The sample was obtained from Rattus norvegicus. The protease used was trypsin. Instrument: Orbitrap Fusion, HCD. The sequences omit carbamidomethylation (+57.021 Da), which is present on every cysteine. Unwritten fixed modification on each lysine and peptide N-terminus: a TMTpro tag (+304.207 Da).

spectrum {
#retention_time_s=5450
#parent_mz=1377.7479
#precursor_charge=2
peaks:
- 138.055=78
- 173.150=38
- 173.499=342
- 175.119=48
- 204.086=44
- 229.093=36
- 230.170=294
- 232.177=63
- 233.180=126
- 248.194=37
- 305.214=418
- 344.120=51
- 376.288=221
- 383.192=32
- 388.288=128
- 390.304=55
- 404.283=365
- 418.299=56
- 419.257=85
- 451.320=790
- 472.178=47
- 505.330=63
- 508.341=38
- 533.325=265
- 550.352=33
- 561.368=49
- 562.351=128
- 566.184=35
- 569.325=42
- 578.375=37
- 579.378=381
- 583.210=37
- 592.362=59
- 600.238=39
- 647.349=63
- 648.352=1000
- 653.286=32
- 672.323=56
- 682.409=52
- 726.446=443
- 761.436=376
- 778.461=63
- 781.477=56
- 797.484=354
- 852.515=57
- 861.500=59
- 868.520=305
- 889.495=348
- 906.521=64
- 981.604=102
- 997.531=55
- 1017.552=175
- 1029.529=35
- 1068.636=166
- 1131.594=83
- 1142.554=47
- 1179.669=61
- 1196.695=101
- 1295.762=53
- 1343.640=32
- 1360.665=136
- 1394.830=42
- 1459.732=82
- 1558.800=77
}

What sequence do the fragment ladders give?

The precursor is at m/z 1377.7479, its charge is 2+, and its neutral mass is 2753.481 Da.

y series, C-terminal end first, starting from the mass of water plus a proton (19.018):
y1 451.320: +432.302 = K(+304.21)
y2 579.378: +128.058 = Q
y3 726.446: +147.068 = F
y4 797.484: +71.038 = A
y5 868.520: +71.036 = A
y6 981.604: +113.084 = L/I
y7 1068.636: +87.032 = S
y8 1196.695: +128.059 = Q
y9 1295.762: +99.067 = V
y10 1394.830: +99.068 = V
Going from the last y ion to the whole peptide (MH+): 1359.66 = a stretch that the mass alone does not identify

b ladder, read from the N-terminal end, beginning with a proton (1.007):
b1 404.283: +403.276 = V with the terminal +304.21
b2 533.325: +129.042 = E
b3 648.352: +115.027 = D
b4 761.436: +113.084 = L/I
b5 889.495: +128.059 = Q
b6 1017.552: +128.057 = Q
b7 1131.594: +114.042 = N
b9 1360.665: +229.071 = possibly D + N (order not shown)
b10 1459.732: +99.067 = V
b11 1558.800: +99.068 = V

That gives VEDLQQN<229.071>VVQSLAAFQK; these steps do not settle the rest. Read L as L or I.

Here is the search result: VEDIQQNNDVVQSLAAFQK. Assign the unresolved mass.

ND accounts for the 229.071 gap (calc. 229.070).
Peptide mass: 2753.485 Da (calculated).

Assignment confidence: confident, 99%
Annotation:
b3	648.352
y1	451.320
y3	726.446
intact tag	305.214
y2	579.378
b4	761.436
b1	404.283
y4	797.484
b5	889.495
y5	868.520
b2	533.325
a1	376.288
b6	1017.552
y7	1068.636
b9	1360.665
y2-NH3	562.351
y6	981.604
y8	1196.695
b7	1131.594
b10	1459.732
b11	1558.800
a2	505.330
y8-NH3	1179.669
a5	861.500
y15²⁺	997.531
y9	1295.762
internal NND	344.120
y2-H2O	561.368
internal QNND	472.178
y10	1394.830
internal NN	229.093
b9-NH3	1343.640